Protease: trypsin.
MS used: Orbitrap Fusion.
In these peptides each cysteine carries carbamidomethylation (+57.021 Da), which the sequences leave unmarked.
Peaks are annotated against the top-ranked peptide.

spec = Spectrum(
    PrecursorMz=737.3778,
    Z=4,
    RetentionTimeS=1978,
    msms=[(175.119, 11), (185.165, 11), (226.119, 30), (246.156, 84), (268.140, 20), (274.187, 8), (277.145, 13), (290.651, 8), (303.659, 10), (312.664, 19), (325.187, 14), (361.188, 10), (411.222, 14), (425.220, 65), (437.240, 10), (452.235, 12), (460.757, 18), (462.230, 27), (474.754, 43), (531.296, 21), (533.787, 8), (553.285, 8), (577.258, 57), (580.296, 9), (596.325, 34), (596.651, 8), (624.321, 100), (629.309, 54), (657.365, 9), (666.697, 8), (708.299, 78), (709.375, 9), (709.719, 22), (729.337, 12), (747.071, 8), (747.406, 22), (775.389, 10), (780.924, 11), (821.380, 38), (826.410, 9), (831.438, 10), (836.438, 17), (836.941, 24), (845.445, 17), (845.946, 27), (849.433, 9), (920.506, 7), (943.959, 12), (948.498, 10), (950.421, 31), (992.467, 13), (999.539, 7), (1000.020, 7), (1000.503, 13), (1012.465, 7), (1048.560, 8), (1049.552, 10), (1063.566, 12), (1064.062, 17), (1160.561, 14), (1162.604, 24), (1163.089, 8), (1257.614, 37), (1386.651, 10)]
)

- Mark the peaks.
    175.119 y1
  226.119 internal PQ
  246.156 y2
  268.140 b5-H2O^2+
  277.145 b5^2+
  303.659 b6-H2O^2+
  312.664 b6^2+
  325.187 internal PQV
  425.220 b8^2+
  437.240 internal EPPL
  452.235 b4
  462.230 y4
  474.754 b9^2+
  531.296 b10^2+
  553.285 b5
  577.258 y5
  596.325 a6
  624.321 b6
  629.309 y11^2+
  708.299 y6
  709.375 b19^3+
  747.071 b20^3+
  780.924 b14^2+
  821.380 y7
  826.410 y14^2+
  836.438 b15-H2O^2+
  836.941 b15-H2O^2+ M+1
  845.445 b15^2+
  845.946 b15^2+ M+1
  849.433 b8
  920.506 a9
  948.498 b9
  950.421 y8
  1063.566 b19^2+
  1064.062 b19^2+ M+1
  1160.561 y10
  1257.614 y11
  1386.651 y12

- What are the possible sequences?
  - RASHTAPQVLFSHKEPPLELMDTDAR [99%]

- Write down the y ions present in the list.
  y1, y2, y4, y5, y6, y7, y8, y10, y11, y12 and y14.

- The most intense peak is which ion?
  mz=624.321; ion=b6; description=the first 6 residues (RASHTA), charge 1+

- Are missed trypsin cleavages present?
  The peptide has 2, after R1 and K14.